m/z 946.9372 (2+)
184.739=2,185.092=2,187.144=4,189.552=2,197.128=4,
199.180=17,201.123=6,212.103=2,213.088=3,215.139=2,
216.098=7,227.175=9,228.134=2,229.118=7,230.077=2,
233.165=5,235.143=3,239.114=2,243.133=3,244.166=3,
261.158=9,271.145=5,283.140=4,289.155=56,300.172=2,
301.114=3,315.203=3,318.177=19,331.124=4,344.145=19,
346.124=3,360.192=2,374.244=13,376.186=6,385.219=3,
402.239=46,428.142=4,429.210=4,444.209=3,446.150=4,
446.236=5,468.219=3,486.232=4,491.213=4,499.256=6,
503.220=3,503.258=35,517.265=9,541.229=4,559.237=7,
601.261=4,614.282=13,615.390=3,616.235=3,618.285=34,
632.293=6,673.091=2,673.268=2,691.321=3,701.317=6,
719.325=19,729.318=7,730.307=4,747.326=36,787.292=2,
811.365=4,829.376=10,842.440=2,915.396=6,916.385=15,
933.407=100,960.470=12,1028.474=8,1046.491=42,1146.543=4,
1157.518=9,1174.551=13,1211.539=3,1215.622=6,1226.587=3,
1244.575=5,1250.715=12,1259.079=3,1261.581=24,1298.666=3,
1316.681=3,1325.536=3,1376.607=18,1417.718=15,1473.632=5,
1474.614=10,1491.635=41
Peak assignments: 261.16 is y2 +NK, 318.18 is y3 +G, 446.24 is y4 +Q, 503.26 is y5 +G, 618.29 is y6 +D, 747.33 is y7 +E, 933.41 is y8 +W, 1046.49 is y9 +I, 1174.55 is y10 +Q, 1261.58 is y11 +S, 1376.61 is y12 +D, 1491.64 is y13 +D, 289.16 is b2 +[Formyl]-IF, 402.24 is b3 +I, 517.27 is b4 +D, 632.29 is b5 +D, 719.33 is b6 +S, 960.47 is b8 +QI, 1146.54 is b9 +W, 429.21 is y4-NH3, 486.23 is y5-NH3, 601.26 is y6-NH3, 729.32 is y7-H2O, 730.31 is y7-NH3, 915.40 is y8-H2O, 916.39 is y8-NH3, 1028.47 is y9-H2O, 1157.52 is y10-NH3, 1473.63 is y13-H2O, 1474.61 is y13-NH3, 271.15 is b2-H2O, 499.26 is b4-H2O, 614.28 is b5-H2O, 701.32 is b6-H2O, 829.38 is b7-H2O, 374.24 is a3, 201.12 is int(ID-CO), 216.10 is int(SQ), 229.12 is int(ID), 300.17 is int(IW), 301.11 is int(DGQ), 331.12 is int(DSQ), 344.15 is int(IDD), 376.19 is int(FID), 444.21 is int(DSQI), 446.15 is int(DDSQ), 491.21 is int(FIDD)
Assignment: [Formyl]-IFIDDSQIWEDGQGNK (strong, 90%)
Mods: formylation on the N-terminus; Formula: C83H121N21O30; Monoisotopic mass: 1891.8588 Da; Precursor error: +0.5 ppm; Matched intensity: 80%; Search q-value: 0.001; From protein: DNA-directed RNA polymerase I subunit RPA135 (RPA135, P22138); Residues: 1151-1166; Taxon: Saccharomyces cerevisiae; Order not shown by the fragments: I1-F2, N15-K16

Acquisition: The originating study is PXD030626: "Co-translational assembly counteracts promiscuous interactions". Source organism: Saccharomyces cerevisiae. Sample details: material: affinity pull-down eluate. Digestion protease: trypsin. Mass spectrometer used: Orbitrap Fusion Lumos. Fragments with a clear isotope pattern were recalculated as singly charged ions.